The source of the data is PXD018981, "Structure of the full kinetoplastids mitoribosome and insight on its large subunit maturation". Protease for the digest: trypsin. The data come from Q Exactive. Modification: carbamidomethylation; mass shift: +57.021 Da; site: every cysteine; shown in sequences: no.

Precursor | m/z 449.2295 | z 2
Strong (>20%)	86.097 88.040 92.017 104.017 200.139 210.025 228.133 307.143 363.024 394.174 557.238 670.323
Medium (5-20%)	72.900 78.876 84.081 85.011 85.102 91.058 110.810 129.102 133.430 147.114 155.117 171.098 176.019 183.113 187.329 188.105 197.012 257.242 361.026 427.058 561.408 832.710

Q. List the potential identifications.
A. NLLYSCK
Estimated confidence: 99%
Other candidates: none in contention

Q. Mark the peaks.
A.
| m/z | ion |
|---|---|
| 84.081 | immonium K-NH3 |
| 86.097 | immonium L/I |
| 129.102 | y1-H2O |
| 147.114 | y1 |
| 200.139 | a2 |
| 228.133 | b2 |
| 307.143 | y2 |
| 394.174 | y3 |
| 557.238 | y4 |
| 670.323 | y5 |

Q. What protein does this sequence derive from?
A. ATPase alpha subunit (LtaPh_0505031, A0A640K8A1, Leishmania tarentolae), residues 565 to 571; it is shared, with other genes numbering 8.